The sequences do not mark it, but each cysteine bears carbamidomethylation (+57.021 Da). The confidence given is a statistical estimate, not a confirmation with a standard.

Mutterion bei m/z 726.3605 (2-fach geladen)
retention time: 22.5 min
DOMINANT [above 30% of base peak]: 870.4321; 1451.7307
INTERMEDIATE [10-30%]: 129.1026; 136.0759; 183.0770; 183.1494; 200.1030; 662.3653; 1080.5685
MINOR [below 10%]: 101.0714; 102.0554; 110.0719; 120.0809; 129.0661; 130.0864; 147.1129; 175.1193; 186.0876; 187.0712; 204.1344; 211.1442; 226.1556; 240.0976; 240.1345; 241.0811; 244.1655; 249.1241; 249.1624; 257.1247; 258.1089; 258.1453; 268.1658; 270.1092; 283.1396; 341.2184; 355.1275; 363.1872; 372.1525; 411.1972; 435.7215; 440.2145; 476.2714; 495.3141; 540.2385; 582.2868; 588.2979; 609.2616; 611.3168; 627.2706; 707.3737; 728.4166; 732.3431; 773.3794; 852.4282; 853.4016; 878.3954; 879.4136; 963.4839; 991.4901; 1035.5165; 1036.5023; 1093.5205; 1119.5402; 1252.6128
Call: AQGDPIPGQQESPK - 0.99
Chemical formula: C61H98N18O23
Theoretical neutral mass: 1450.7052 Da
Precursor mass error: +0.8 ppm
Backbone bonds with an ion: 8 of 13
Order taken from the database: A1-Q2, P5-I6, G8-Q9, Q10-S12
Fragment annotation:
147.11 → y1
244.17 → y2
588.30 → y5
773.38 → y7
870.43 → y8
435.72 → y8(2+)
1080.57 → y10
1252.61 → y12
200.10 → b2
257.12 → b3
372.15 → b4
582.29 → b6
129.10 → y1-18
130.09 → y1-17
226.16 → y2-18
852.43 → y8-18
853.40 → y8-17
183.08 → b2-17
240.10 → b3-17
355.13 → b4-17
183.15 → internal PI-28
186.09 → internal QG
211.14 → internal PI
258.11 → internal QE
268.17 → internal IPG
270.11 → internal GDP
283.14 → internal PGQ
411.20 → internal PGQQ
540.24 → internal PGQQE
627.27 → internal PGQQES
101.07 → imm Q
102.06 → imm E

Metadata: Source organism: Ovis aries. Enzyme used for proteolysis: trypsin. Note that the instrument was Q Exactive.